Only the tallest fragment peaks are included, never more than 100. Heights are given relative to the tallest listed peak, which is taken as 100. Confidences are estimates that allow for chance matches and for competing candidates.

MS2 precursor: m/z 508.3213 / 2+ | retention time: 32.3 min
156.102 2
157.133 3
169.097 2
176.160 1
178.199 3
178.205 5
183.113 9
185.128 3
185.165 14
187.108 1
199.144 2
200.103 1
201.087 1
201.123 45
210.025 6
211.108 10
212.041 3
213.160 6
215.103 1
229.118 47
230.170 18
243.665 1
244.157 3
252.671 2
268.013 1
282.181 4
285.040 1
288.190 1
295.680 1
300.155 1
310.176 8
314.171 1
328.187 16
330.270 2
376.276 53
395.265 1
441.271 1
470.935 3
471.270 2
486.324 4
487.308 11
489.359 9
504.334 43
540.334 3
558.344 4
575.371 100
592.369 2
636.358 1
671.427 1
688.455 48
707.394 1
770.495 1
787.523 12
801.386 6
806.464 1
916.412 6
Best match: EVVIAQK(tmt)
Match confidence: 99%
Formula: C43[13C]4H83N10[15N]O13 | Calculated monoisotopic mass: 1014.6276 Da | Explained intensity: 84% | From protein: Protein transport protein Sec31A (Sec31a, Q3UPL0) | Protein positions: 112-118
Fragment assignments: y1 (376.276), y2 (504.334), y3 (575.371), y4 (688.455), y5 (787.523), b2 (229.118), b3 (328.187), b4 (441.271), y2-H2O (486.324), y2-NH3 (487.308), y3-NH3 (558.344), y4-NH3 (671.427), y5-NH3 (770.495), b2-H2O (211.108), b3-H2O (310.176), a2 (201.123), IA-CO internal (157.133), IA internal (185.128), VI-CO internal (185.165), VV internal (199.144), AQ internal (200.103), VI internal (213.160), cleaved tag (230.170)

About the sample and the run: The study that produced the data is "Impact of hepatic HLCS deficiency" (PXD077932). The sample material stems from Mus musculus. Recorded for this sample: run type: fraction series; material: liver; genotype: Hlcs floxed; time: 24 h fasted; tmt mix: eGFP-injected control and iCre-injected Hlcs liver knockout; fraction: 23. Enzymatic digestion was performed using trypsin. Instrument = Orbitrap Fusion Lumos; fragmentation = HCD.